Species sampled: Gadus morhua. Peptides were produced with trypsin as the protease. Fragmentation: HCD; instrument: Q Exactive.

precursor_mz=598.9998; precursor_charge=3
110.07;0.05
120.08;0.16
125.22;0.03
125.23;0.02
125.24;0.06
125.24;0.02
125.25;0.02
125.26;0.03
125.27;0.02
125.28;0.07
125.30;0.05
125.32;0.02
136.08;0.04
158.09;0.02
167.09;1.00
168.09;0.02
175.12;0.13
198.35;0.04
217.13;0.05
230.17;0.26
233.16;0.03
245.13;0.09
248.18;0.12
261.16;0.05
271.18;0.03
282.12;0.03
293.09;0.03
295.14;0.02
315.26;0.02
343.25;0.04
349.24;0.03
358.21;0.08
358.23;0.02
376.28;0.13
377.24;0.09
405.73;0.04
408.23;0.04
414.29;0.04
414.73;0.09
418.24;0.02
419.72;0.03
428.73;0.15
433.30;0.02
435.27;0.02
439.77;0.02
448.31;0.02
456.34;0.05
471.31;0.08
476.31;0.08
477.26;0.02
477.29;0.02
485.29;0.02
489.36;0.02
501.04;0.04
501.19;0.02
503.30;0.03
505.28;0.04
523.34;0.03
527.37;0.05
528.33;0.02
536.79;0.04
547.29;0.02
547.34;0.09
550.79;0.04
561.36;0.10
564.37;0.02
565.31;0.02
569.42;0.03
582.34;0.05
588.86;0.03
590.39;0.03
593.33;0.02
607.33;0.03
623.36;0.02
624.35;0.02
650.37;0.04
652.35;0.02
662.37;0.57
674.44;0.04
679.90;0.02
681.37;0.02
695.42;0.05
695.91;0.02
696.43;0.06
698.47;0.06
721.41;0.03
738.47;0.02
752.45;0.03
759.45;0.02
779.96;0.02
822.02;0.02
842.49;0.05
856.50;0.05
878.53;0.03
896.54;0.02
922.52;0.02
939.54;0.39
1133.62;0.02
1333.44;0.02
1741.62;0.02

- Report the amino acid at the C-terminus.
  Residue: arginine (R).

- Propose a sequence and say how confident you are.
  (tmt)-FVADH(cam)PFLFFIR 0.90

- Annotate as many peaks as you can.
  175.12 -> y1 +R | 435.27 -> y3 +FI | 582.34 -> y4 +F | 695.42 -> y5 +L | 842.49 -> y6 +F | 939.54 -> y7 +P | 1133.62 -> y8 +H(cam) | 377.24 -> b1 +(tmt)-F | 476.31 -> b2 +V | 547.34 -> b3 +A | 662.37 -> b4 +D | 428.73 -> b5++ +H(cam) | 477.26 -> b6++ +P | 550.79 -> b7++ +F | 607.33 -> b8++ +L | 158.09 -> y1-NH3 | 271.18 -> y2-NH3 | 418.24 -> y3-NH3 | 565.31 -> y4-NH3 | 922.52 -> y7-NH3 | 419.72 -> b5-H2O++ | 349.24 -> a1 | 448.31 -> a2 | 358.21 -> internal PFL | 408.23 -> internal FLF | 505.28 -> internal PFLF | 652.35 -> internal PFLFF | 110.07 -> imm(H) | 120.08 -> imm(F) | 230.17 -> cleaved tag

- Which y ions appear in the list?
  y1, y3, y4, y5, y6, y7 and y8.